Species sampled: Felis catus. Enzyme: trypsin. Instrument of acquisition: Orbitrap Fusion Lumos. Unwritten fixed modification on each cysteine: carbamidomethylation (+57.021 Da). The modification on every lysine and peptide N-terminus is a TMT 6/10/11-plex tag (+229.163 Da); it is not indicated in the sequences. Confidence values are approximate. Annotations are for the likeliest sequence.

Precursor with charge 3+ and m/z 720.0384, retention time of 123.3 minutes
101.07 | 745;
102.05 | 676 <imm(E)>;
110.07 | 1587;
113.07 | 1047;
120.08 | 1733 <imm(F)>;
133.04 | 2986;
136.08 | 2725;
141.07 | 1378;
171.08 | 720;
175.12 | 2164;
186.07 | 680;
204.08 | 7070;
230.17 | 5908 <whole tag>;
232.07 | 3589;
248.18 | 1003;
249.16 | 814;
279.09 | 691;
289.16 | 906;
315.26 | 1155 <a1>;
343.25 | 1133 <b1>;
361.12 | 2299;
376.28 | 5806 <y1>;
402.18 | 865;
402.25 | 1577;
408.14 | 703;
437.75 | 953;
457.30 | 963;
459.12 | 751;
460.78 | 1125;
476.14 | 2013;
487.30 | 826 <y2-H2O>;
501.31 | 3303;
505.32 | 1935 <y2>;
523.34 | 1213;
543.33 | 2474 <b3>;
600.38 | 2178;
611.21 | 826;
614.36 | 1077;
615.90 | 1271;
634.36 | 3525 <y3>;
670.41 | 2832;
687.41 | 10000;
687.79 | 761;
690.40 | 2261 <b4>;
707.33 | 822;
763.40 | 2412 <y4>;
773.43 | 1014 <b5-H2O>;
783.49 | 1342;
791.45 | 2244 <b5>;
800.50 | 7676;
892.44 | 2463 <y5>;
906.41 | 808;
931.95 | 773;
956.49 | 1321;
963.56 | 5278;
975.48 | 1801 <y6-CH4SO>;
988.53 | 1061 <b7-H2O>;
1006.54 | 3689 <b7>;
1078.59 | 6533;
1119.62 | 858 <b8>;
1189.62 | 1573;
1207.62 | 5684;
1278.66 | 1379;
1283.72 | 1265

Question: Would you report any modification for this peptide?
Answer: Yes, oxidation on M9.

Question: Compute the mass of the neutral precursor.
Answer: 2157.093 Da, from (m/z − 1.00728) × 3.

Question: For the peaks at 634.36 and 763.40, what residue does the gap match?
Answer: Spacing 129.04 -> glutamate (E), residue mass 129.04.

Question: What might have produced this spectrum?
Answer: IAEFTTNLM[Oxidation]EEEEK, confident

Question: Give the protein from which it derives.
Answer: Myosin-9 (MYH9, A0ABI7YXZ1), residues 1022 to 1035.

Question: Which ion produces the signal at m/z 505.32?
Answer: m/z 505.32 = y2; the last 2 residues (EK), charge 1+.

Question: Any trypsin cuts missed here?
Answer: Zero missed sites.

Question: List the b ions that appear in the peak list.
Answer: b1, b3, b4, b5, b7 and b8.